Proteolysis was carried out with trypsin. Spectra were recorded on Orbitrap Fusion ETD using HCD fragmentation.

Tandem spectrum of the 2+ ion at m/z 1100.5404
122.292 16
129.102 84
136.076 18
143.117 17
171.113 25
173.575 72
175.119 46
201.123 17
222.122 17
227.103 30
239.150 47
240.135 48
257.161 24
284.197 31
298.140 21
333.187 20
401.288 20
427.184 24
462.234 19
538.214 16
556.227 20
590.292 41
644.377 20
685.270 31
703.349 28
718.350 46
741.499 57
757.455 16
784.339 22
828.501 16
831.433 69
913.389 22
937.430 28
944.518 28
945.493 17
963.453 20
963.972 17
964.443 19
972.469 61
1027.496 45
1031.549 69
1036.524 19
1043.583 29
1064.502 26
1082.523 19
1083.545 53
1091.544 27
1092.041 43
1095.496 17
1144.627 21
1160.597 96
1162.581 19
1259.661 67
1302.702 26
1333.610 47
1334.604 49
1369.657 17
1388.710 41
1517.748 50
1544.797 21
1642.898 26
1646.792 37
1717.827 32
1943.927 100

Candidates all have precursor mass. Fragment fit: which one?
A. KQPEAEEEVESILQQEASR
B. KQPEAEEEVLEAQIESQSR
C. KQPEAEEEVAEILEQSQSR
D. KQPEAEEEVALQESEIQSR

Option A: KQPEAEEEVESILQQEASR. Tally of matched b and y ions: 18 for A, 10 for B, 10 for C and 10 for D.

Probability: 0.99
Ions assigned: 175.119 is y1; 201.123 is int SI; 227.103 is int PE; 239.150 is b2-H2O; 240.135 is b2-NH3; 257.161 is b2; 298.140 is int PEA; 333.187 is y3; 427.184 is int PEAE; 462.234 is y4; 556.227 is int PEAEE; 590.292 is y5; 685.270 is int PEAEEE; 718.350 is y6; 831.433 is y7; 944.518 is y8; 963.453 is y17-H2O++; 972.469 is y17++; 1027.496 is y18-H2O++; 1031.549 is y9; 1091.544 is parent-H2O++; 1092.041 is parent-NH3++; 1160.597 is y10; 1259.661 is y11; 1369.657 is b12; 1388.710 is y12; 1517.748 is y13; 1646.792 is y14; 1717.827 is y15; 1943.927 is y17